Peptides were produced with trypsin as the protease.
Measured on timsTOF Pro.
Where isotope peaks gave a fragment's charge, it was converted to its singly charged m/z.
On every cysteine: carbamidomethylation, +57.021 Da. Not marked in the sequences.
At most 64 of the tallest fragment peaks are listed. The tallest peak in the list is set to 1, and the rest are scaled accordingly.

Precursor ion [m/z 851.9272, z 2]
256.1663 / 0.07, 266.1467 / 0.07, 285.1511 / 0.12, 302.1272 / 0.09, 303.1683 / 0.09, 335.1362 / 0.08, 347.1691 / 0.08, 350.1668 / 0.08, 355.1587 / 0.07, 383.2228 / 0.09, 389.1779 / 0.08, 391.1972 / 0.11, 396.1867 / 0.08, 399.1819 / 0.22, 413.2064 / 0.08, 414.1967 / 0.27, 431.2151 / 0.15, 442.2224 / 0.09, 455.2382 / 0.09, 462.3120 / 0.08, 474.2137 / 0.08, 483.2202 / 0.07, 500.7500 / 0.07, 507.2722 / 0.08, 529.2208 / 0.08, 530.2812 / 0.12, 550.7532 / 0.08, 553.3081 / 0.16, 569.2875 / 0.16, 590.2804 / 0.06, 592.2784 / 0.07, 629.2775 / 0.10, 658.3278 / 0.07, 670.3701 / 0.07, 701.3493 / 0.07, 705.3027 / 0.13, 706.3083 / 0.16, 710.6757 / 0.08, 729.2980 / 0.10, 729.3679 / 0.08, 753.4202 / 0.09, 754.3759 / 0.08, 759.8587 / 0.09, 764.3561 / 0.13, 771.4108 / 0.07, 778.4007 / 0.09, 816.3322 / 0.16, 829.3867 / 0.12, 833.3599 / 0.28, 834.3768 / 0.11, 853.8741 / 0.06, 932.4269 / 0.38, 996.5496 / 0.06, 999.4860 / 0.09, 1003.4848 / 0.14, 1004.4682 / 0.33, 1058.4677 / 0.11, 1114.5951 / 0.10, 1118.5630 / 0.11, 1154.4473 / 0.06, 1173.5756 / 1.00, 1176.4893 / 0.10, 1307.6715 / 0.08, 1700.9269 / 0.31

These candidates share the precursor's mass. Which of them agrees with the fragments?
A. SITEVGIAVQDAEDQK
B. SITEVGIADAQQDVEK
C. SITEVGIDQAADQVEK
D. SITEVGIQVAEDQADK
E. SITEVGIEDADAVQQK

Candidate A.

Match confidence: 0.99
Matched peaks: b4-H2O 413.2064, internal AVQD 414.1967, b4 431.2151, b5 530.2812, b6-H2O 569.2875, y5 590.2804, y13++ 701.3493, y6 705.3027, b8-H2O 753.4202, b8 771.4108, y7-NH3 816.3322, y7 833.3599, y8 932.4269, y9 1003.4848, y11 1173.5756